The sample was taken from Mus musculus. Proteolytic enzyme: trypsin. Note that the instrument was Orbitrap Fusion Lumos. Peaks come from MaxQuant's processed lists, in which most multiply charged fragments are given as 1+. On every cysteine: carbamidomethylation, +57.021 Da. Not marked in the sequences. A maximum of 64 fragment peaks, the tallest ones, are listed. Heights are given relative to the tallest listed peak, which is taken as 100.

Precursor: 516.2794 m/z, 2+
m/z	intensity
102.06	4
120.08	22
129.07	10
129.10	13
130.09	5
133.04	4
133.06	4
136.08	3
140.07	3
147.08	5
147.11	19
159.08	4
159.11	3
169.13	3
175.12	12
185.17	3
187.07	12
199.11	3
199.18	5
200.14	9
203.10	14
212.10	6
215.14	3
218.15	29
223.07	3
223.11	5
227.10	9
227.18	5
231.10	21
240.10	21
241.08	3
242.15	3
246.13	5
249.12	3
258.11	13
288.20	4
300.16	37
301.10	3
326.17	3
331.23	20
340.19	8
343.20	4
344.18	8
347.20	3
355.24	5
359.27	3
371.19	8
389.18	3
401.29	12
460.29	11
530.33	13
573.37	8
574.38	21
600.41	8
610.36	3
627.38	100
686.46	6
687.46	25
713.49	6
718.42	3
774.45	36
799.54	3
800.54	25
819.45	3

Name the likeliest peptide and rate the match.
{"EQFPEILR": 0.99}

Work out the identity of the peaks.
102.06	a(1)+
120.08	Imm-F
175.12	y(1)+
240.10	b(2)-H2O+
241.08	b(2)-NH3+
258.11	b(2)+
288.20	y(2)+
340.19	internal-PEI
401.29	y(3)+
530.33	y(4)+
610.36	y(5)-NH3+
627.38	y(5)+
774.45	y(6)+

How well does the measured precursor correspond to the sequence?
The calculated value is m/z 516.2796, and the resulting error is -0.5 ppm.

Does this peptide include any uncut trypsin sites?
No missed cleavages.

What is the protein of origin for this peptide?
MAGE family member B1 (Mageb1, Q60761), residues 188 to 195 (shared; other genes: 3).